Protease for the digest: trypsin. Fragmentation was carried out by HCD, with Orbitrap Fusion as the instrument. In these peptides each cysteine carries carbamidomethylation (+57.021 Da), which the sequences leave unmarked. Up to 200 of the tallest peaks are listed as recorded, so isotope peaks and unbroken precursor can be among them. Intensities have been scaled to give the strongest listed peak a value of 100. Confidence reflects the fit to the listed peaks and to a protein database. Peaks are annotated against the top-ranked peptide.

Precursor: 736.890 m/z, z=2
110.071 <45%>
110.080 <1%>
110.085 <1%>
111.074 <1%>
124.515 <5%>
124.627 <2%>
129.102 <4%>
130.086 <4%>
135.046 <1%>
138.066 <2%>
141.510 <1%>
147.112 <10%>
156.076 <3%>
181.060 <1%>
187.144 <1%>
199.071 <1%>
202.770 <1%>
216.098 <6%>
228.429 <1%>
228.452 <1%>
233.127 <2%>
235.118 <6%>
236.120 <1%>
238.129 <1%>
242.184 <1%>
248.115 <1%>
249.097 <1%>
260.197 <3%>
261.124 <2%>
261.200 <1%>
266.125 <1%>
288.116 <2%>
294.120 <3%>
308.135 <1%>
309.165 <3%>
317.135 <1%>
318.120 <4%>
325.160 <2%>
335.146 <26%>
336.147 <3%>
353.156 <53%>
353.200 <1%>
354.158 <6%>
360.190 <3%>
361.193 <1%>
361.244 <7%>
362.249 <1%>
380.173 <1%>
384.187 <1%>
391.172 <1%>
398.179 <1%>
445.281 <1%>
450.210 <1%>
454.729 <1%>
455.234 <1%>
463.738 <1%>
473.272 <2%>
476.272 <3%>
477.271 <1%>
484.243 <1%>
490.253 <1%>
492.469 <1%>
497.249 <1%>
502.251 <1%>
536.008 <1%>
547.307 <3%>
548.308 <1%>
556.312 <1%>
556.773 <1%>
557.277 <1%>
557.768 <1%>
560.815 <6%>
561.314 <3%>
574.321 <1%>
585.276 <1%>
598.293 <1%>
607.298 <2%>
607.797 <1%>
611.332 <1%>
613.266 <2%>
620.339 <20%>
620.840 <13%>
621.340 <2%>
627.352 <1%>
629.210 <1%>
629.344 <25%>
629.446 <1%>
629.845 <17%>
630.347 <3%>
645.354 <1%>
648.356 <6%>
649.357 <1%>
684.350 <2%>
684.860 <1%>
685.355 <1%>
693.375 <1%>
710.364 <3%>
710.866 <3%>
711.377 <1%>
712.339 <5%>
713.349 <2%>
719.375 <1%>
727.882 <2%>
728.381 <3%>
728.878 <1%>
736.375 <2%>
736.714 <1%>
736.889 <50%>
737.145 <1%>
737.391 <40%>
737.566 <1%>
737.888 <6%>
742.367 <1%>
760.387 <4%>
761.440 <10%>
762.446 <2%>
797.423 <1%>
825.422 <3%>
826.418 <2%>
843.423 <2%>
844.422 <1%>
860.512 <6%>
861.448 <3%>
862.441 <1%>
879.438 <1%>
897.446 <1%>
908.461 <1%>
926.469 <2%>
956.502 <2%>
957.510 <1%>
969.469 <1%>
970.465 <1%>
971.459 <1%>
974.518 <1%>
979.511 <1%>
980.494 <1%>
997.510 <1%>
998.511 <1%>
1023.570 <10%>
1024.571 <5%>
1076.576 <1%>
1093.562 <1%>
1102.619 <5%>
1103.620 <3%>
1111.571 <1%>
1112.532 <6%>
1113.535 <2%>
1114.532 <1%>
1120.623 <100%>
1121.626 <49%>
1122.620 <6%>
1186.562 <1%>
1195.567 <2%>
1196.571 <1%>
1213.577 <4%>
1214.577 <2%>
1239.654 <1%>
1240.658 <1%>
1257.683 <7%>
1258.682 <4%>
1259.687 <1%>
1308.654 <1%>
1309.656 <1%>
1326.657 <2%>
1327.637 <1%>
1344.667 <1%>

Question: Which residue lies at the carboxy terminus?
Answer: K (lysine).

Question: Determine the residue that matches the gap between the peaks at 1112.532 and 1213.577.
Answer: The step is 101.045; threonine (T) has residue mass 101.048 and matches it.

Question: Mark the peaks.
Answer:
110.07,immonium H
111.07,immonium H M+1
129.10,y1-H2O
130.09,y1-NH3
147.11,y1
199.07,b2-NH3
216.10,b2
233.13,int PY-CO
235.12,int HP
236.12,int HP M+1
238.13,int QH-CO
242.18,y2-H2O
260.20,y2
261.12,int PY
261.20,y2 M+1
266.13,int QH
288.12,int TAD
325.16,a3
335.15,b3-H2O
336.15,b3-H2O M+1
353.16,b3
354.16,b3 M+1
360.19,int PYV
361.19,int PYV M+1
361.24,y3
362.25,y3 M+1
398.18,int HPY
450.21,b4
454.73,b8-H2O++
455.23,b8-H2O++ M+1
463.74,b8++
473.27,int PYVL
476.27,y4
477.27,int YVLT
490.25,b9-H2O++
497.25,int HPYV
547.31,y5
548.31,y5 M+1
556.77,b10++
557.28,b10++ M+1
560.82,y10++
561.31,y10++ M+1
574.32,int PYVLT
585.28,a5
598.29,b11-H2O++
607.30,b11++
607.80,b11++ M+1
613.27,b5
620.34,y11-H2O++
620.84,y11-H2O++ M+1
621.34,y11-H2O++ M+2
629.34,y11++
629.85,y11++ M+1
630.35,y11++ M+2
648.36,y6
649.36,y6 M+1
693.38,y12++
712.34,b6
713.35,b6 M+1
727.88,p-H2O++
728.38,p-NH3++
728.88,p-NH3++ M+1
736.89,p++
737.39,p++ M+1
737.89,p++ M+2
761.44,y7
762.45,y7 M+1
825.42,b7
826.42,b7 M+1
860.51,y8
908.46,b8-H2O
926.47,b8
997.51,b9
998.51,b9 M+1
1023.57,y9
1024.57,y9 M+1
1102.62,y10-H2O
1103.62,y10-H2O M+1
1112.53,b10
1113.54,b10 M+1
1114.53,b10 M+2
1120.62,y10
1121.63,y10 M+1
1122.62,y10 M+2
1195.57,b11-H2O
1196.57,b11-H2O M+1
1213.58,b11
1214.58,b11 M+1
1240.66,y11-NH3
1257.68,y11
1258.68,y11 M+1
1259.69,y11 M+2
1308.65,b12-H2O
1309.66,b12-H2O M+1
1326.66,b12

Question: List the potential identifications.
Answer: SQHPYVLTADTLK
Est. probability: 99%